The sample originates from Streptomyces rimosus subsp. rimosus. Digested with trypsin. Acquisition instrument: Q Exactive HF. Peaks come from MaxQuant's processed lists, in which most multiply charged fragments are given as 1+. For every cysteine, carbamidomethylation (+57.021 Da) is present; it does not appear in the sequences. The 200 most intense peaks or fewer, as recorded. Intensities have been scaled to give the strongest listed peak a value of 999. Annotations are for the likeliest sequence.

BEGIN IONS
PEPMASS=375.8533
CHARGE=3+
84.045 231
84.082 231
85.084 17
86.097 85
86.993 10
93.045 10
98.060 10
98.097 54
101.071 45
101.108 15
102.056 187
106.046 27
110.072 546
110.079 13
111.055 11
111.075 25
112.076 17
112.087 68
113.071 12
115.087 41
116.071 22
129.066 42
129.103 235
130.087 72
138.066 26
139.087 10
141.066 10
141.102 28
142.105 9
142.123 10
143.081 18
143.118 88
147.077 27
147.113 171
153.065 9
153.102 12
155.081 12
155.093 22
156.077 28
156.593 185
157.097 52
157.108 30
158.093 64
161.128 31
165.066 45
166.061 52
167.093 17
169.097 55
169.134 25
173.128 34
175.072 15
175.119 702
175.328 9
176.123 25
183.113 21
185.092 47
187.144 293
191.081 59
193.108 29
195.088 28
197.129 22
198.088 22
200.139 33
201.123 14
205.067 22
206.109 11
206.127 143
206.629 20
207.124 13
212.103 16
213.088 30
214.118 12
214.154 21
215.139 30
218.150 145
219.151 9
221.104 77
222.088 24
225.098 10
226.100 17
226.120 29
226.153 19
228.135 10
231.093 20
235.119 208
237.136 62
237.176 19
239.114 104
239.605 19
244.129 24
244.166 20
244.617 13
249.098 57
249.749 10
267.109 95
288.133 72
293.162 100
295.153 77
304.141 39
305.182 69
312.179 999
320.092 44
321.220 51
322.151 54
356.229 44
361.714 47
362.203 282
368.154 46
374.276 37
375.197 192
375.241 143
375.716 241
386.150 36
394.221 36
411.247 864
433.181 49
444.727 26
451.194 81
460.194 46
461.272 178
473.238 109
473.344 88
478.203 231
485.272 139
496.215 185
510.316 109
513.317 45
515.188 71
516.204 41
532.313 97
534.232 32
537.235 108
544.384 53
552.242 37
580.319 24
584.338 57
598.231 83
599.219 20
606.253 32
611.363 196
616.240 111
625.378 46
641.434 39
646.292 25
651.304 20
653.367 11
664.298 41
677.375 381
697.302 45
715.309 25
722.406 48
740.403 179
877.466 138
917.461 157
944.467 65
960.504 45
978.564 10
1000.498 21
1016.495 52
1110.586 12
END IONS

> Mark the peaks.
175.119 y1+ +R, 312.179 y2+ +H, 156.593 y2++, 411.247 y3+ +V, 206.127 y3++, 510.316 y4+ +V, 611.363 y5+ +T, 740.403 y6+ +E, 877.466 y7+ +H, 293.162 y7+++, 386.150 b3+ +M(ox)TH, 515.188 b4+ +E, 616.240 b5+ +T, 715.309 b6+ +V, 157.108 y1-H2O+, 158.093 y1-NH3+, 295.153 y2-NH3+, 394.221 y3-NH3+, 960.504 y8-H2O+, 185.092 b2-CH4SO+, 322.151 b3-CH4SO+, 451.194 b4-CH4SO+, 249.098 b4-H2O++, 552.242 b5-CH4SO+, 598.231 b5-H2O+, 697.302 b6-H2O+, 173.128 internal TV-CO, 183.113 internal TV-H2O, 201.123 internal TV, 221.104 internal TH-H2O, 237.136 internal VH, 239.114 internal TH, 267.109 internal HE, 368.154 internal THE, 84.045 imm. E-H2O, 102.056 imm. E, 110.072 imm. H, 112.087 imm. R-NH3, 111.075 imm. H isotope, 157.097 y2++ isotope, 176.123 y1+ isotope, 206.629 y3++ isotope

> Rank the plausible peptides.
{"M(ox)THETVVHR": "99%"}